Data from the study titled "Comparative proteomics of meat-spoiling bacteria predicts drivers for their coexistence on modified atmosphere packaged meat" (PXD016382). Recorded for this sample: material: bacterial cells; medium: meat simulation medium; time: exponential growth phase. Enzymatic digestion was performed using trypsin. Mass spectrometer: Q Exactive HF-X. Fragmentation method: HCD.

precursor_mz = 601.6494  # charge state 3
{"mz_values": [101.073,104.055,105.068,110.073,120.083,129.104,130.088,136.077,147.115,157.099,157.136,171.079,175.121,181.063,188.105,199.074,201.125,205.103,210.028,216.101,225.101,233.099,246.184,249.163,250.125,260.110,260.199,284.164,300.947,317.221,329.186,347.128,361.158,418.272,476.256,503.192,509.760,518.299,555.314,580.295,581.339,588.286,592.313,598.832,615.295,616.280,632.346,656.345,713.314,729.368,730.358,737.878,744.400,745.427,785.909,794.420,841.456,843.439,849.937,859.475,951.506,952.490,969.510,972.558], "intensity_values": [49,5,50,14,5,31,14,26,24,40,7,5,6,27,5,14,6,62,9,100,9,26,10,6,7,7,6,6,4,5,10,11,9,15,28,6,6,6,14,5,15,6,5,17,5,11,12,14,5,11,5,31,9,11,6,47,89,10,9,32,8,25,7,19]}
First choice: SQLYDSHININSNAVK - confident
Chemical formula: C77H123N23O27
Backbone bonds with an ion: 13 of 15
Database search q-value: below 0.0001
Measured neutral mass: 1801.926 Da
Interpreted peaks: 216.10 b2; 841.46 y8-H2O; 101.07 Q immonium; 794.42 y14^2; 859.48 y8; 737.88 y13^2; 129.10 y1-H2O; 136.08 Y immonium; 147.12 y1; 972.56 y9; 598.83 y11^2; 110.07 H immonium; 199.07 b2-NH3; 656.35 y12^2; 130.09 y1-NH3; 555.31 y10^2; 632.35 y6; 729.37 y13-NH3^2; 745.43 y7; 329.19 b3; 246.18 y2; 849.94 y15-NH3^2; 225.10 int. SH; 503.19 int. YDSH; 518.30 y5; 785.91 y14-NH3^2; 188.11 a2; 317.22 y3